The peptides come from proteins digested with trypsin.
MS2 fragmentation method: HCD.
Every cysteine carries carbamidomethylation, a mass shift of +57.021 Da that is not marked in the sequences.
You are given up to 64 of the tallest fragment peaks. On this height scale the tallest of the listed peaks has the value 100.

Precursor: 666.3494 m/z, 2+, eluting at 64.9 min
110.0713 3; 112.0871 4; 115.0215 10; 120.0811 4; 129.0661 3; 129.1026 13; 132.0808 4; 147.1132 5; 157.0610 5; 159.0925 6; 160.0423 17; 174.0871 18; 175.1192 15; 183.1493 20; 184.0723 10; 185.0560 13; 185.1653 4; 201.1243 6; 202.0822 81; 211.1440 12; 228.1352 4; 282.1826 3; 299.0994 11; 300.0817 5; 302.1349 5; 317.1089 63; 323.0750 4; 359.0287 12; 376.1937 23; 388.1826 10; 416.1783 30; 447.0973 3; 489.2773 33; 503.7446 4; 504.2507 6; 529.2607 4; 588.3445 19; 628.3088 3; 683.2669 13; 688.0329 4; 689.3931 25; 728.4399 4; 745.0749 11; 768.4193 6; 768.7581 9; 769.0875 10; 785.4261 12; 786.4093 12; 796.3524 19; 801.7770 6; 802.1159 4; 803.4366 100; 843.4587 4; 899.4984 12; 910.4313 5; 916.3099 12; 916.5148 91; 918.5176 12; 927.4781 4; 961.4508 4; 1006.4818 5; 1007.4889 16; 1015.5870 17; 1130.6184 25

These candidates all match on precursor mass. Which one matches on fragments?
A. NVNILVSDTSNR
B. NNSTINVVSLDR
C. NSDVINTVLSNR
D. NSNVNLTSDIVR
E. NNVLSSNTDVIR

C, peptide NSDVINTVLSNR. For the b and y ions, the match counts are 2 for A, 1 for B, 13 for C, 3 for D and 1 for E.

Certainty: almost certain, 99%
Fragment ions:
- imm(R-NH3), 112.0871
- a2, 174.0871
- y1, 175.1192
- b2-H2O, 184.0723
- b2-NH3, 185.0560
- int. TV, 201.1243
- b2, 202.0822
- int. IN, 228.1352
- b3-H2O, 299.0994
- b3-NH3, 300.0817
- int. SDV, 302.1349
- b3, 317.1089
- y3, 376.1937
- a4, 388.1826
- b4, 416.1783
- y4, 489.2773
- b5, 529.2607
- y5, 588.3445
- y6, 689.3931
- y7-H2O, 785.4261
- y7-NH3, 786.4093
- y7, 803.4366
- y8-NH3, 899.4984
- y8, 916.5148
- y9, 1015.5870
- y10, 1130.6184